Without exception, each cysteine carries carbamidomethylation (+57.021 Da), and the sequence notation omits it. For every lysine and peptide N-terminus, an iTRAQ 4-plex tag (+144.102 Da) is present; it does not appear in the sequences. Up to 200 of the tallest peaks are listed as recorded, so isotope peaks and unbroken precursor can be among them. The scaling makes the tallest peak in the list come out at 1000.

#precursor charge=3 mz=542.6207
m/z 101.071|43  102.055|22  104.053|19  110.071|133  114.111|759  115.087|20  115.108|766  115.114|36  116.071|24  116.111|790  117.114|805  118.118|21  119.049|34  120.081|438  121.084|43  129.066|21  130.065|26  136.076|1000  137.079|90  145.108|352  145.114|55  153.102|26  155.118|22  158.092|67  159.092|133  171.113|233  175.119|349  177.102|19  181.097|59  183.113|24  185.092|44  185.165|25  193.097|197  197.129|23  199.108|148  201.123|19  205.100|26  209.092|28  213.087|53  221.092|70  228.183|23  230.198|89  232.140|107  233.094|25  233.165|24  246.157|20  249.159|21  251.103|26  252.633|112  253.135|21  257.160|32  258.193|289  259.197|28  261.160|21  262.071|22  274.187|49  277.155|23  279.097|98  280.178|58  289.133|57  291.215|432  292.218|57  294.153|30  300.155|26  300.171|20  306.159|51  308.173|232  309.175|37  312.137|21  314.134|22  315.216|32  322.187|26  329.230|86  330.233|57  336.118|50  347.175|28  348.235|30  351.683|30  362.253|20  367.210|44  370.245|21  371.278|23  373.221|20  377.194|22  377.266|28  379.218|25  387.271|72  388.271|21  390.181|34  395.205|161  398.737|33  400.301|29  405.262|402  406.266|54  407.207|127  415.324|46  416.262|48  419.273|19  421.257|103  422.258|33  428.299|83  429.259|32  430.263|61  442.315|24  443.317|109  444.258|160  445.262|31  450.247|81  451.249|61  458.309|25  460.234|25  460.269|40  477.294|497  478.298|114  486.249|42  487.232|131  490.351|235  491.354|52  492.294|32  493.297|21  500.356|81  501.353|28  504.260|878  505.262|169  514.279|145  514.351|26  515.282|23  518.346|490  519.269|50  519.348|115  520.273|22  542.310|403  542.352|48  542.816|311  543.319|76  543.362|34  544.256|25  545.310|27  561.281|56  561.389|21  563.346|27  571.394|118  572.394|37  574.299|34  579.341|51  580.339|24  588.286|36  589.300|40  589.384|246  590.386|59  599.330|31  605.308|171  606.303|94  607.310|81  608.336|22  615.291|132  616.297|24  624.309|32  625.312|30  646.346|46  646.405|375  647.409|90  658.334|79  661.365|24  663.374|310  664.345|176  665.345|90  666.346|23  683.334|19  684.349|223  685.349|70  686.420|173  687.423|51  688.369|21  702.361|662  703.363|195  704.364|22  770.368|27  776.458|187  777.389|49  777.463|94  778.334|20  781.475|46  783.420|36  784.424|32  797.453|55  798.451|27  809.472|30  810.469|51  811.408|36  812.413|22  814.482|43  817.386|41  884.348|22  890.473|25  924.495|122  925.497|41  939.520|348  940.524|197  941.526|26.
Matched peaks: 101.071 (int AG-CO), 104.053 (M immonium), 114.111 (reporter), 115.108 (reporter), 115.114 (reporter), 116.111 (reporter), 117.114 (reporter), 118.118 (reporter 13C), 120.081 (F immonium), 121.084 (F immonium 13C), 129.066 (int AG), 136.076 (Y immonium), 137.079 (Y immonium 13C), 145.108 (cleaved tag), 158.092 (y1-NH3), 171.113 (int PT-CO), 175.119 (y1), 181.097 (int PT-H2O), 185.092 (int DP-CO), 193.097 (int GY-CO), 199.108 (int PT), 205.100 (int TM-CO), 213.087 (int DP), 221.092 (int GY), 230.198 (a1), 233.094 (int TM), 233.165 (int FL-CO), 251.103 (int YD-CO), 252.633 (y4++), 253.135 (y4++ 13C), 258.193 (b1), 259.197 (b1 13C), 261.160 (int FL), 279.097 (int YD), 289.133 (y2-NH3), 294.153 (y5-H2O++), 300.155 (int TPT), 306.159 (y2), 314.134 (int DPT), 336.118 (int GYD), 351.683 (y6++), 377.266 (a2), 390.181 (y3-NH3), 405.262 (b2), 406.266 (b2 13C), 407.207 (y3), 486.249 (y4-H2O), 487.232 (y4-NH3), 490.351 (a3), 491.354 (a3 13C), 504.260 (y4), 505.262 (y4 13C), 518.346 (b3), 519.348 (b3 13C), 561.389 (a4), 588.286 (y5-NH3), 589.384 (b4), 590.386 (b4 13C), 605.308 (y5), 646.405 (b5), 647.409 (b5 13C), 684.349 (y6-H2O), 685.349 (y6-H2O 13C), 702.361 (y6), 703.363 (y6 13C), 704.364 (y6 13C2), 781.475 (a6), 809.472 (b6), 817.386 (y7), 924.495 (b7), 925.497 (b7 13C)
Candidates, best first: {"LFLAGYDPTPTMR": 0.99}
Molecular formula: C72[13C]3H116N17[15N]O20S
Monoisotopic mass: 1624.8405 Da
Precursor error: -0.1 ppm
Intensity explained: 59%
Backbone bonds with an ion: 12 of 12
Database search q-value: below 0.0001
Protein: Vacuolar protein sorting-associated protein 26A (Vps26a, P40336)
Organism: Mus musculus
Order not fixed by the main ion series: none

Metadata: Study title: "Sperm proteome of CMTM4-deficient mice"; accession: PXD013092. Species of origin: Mus musculus. The sample: material: sperm; itraq mix: Cmtm4 knockout and wild type. Digest: trypsin. Spectra from Q Exactive.